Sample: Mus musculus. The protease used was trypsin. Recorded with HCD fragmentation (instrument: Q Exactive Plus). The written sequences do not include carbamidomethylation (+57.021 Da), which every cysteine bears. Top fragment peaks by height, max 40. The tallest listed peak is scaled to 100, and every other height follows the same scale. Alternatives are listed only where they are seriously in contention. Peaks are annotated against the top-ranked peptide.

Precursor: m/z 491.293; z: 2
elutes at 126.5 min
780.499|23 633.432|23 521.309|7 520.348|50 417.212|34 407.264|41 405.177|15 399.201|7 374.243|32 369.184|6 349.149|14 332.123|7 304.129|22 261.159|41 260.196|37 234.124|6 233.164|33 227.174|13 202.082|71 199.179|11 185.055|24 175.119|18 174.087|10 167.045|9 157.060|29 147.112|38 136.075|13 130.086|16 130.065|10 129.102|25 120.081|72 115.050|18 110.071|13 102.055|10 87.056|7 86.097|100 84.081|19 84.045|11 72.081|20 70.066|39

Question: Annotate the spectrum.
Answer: 147.11: y1 | 260.20: y2 | 407.26: y3 | 520.35: y4 | 633.43: y5 | 780.50: y6 | 202.08: b2 | 349.15: b3 | 129.10: y1-H2O | 130.09: y1-NH3 | 185.06: b2-NH3 | 332.12: b3-NH3 | 174.09: a2 | 199.18: int(II-CO) | 227.17: int(II) | 233.16: int(FI-CO) | 261.16: int(FI) | 374.24: int(FII) | 521.31: int(FIIF) | 84.08: imm(K-NH3) | 86.10: imm(L/I) | 87.06: imm(N) | 120.08: imm(F)

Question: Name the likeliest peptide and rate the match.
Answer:
1. SNFIIFLK (confidence 99%)

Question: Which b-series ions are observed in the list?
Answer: b2 and b3.